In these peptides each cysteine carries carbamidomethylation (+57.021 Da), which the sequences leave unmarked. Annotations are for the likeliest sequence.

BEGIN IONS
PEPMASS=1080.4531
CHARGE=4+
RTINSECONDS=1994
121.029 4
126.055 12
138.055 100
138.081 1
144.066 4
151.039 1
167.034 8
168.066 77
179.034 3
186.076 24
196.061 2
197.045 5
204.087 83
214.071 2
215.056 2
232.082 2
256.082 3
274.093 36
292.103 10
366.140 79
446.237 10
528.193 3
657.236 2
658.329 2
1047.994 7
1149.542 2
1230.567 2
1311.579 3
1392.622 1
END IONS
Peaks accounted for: no ion series assigned
Likeliest peptide: no confident match
Neutral mass: 4317.783 Da

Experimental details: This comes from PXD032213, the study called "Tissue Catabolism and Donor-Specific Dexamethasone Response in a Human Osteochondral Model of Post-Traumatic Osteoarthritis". Species: Homo sapiens. Recorded for this sample: material: articular cartilage; clinical group: normal (Collins grade 0-1); treatment: no treatment; time: 21 days culture; medium: low-glucose phenol red-free DMEM. Digestion of the proteins employed trypsin. Spectra were acquired by HCD fragmentation; the instrument was Q Exactive HF-X.